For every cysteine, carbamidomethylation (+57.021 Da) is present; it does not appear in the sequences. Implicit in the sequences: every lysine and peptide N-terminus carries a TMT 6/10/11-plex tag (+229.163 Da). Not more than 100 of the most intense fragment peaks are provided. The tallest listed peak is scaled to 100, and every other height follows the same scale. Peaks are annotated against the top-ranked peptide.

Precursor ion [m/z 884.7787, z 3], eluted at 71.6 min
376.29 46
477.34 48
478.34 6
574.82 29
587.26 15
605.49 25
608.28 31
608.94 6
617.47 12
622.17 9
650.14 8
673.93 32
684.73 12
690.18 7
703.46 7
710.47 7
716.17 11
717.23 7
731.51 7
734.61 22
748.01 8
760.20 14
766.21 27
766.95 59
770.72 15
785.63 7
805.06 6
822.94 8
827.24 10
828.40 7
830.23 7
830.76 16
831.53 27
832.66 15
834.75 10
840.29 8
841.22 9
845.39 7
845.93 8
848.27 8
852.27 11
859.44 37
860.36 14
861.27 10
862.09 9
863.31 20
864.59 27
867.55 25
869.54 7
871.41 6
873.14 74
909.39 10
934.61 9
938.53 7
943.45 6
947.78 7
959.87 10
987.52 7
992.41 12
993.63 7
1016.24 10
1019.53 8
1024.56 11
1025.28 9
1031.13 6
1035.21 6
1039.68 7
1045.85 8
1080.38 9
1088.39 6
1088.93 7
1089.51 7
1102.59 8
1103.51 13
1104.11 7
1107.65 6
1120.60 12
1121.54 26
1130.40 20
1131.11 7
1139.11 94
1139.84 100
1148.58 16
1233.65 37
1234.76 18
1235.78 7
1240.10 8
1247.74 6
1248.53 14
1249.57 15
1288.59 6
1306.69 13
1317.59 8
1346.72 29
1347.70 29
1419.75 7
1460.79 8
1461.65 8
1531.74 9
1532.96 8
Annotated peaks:
- 376.29: y1 +K
- 477.34: y2 +T
- 605.49: y3 +Q
- 992.41: y6 +EEE
- 1121.54: y7 +E
- 1306.69: y9 +NA
- 1419.75: y10 +I
- 710.47: y10^2+
- 859.44: b6
- 1019.53: b7 +C
- 1120.60: b8 +T
- 1233.65: b9 +I
- 617.47: b9^2+
- 1346.72: b10 +I
- 673.93: b10^2+
- 1460.79: b11 +N
- 1531.74: b12 +A
- 959.87: b15^2+ +EEE
- 1024.56: b16^2+ +E
- 1139.11: b18^2+ +QT
- 845.39: y5-H2O
- 1288.59: y9-H2O
- 1102.59: b8-H2O
- 608.28: b9-H2O^2+
- 478.34: y2 isotope
- 860.36: b6 isotope
- 1234.76: b9 isotope
- 1347.70: b10 isotope
- 1461.65: b11 isotope
Assignment: CELGAVCTIINAEEEEQTK
Posterior probability: 99%
Runners-up: nothing close
Modifications: only the fixed ones | Chemical formula: C105[13C]8H188N26[15N]2O40S2 | Monoisotopic mass: 2651.3188 Da | Intensity explained: 39% | Backbone bonds with an ion: 12 of 18 | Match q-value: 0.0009 | Protein match: Transcription factor 20 (Tcf20, Q9EPQ8) | Protein positions: 1669-1687 | Measured neutral mass: 2651.314 Da | Order taken from the database: C1-V6

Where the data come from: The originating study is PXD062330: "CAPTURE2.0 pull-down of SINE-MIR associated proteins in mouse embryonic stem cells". This one is from Mus musculus. The study asks which proteins associate with MIR (a SINE transposable element family) in mouse embryonic stem cells. Cell lines expressing biotinylated dCas9 with MIR-targeting sgRNAs were used for CAPTURE2.0 biotin pull-down, and the captured proteins were quantified by TMT-labelled mass spectrometry, with the conditions multiplexed in one run. Recorded for this sample: strain: embryonic stem cells; material: cells; extract: CAPTURE2.0 biotin pull-down (biotinylated dCas9 with MIR-targeting sgRNAs). The digest was prepared with trypsin. Note that the data were acquired on Orbitrap Eclipse with CID fragmentation. Fragments were measured at unit resolution, so match them within 0.5 m/z.